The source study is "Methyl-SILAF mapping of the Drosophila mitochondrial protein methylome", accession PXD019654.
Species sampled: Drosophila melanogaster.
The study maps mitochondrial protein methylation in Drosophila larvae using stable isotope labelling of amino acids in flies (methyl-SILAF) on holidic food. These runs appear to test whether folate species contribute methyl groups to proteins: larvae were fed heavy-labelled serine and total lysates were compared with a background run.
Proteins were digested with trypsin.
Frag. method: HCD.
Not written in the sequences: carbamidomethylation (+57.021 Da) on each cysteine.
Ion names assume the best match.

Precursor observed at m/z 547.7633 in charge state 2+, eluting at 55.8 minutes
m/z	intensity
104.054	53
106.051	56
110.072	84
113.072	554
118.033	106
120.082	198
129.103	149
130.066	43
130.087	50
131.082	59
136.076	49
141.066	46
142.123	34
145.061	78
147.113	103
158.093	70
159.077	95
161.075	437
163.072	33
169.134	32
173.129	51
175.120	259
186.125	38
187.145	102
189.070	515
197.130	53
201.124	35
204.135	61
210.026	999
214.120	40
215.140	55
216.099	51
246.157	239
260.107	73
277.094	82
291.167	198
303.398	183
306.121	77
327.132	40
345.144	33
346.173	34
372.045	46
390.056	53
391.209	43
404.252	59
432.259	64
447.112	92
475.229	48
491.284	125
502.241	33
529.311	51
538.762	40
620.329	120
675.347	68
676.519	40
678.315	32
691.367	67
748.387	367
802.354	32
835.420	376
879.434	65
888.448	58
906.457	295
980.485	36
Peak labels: 189.070 b2, 161.075 a2, 835.420 y9, 748.387 y8, 906.457 y10, 291.167 y3, 129.103 y1-H2O, 491.284 y5, 620.329 y6, 147.113 y1, 260.107 b3, 691.367 y7, 204.135 y2, 404.252 y4, 888.448 y10-H2O, 104.054 imm(M), 216.099 int. ASG, 130.087 y1-NH3, 538.762 parent-H2O++, 186.125 y2-H2O, 345.144 int. SGAE
Possible peptides:
  GMASGAESISGK (near certain, 99%)
Modified residues: none
Error: +4.3 ppm
Matched intensity: 42%
Bond coverage: 10 of 11
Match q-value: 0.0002
From protein: 2-methoxy-6-polyprenyl-1,4-benzoquinol methylase, mitochondrial (Coq5, Q9VYF8)
Taxon: Drosophila melanogaster
Observed mass: 1093.512 Da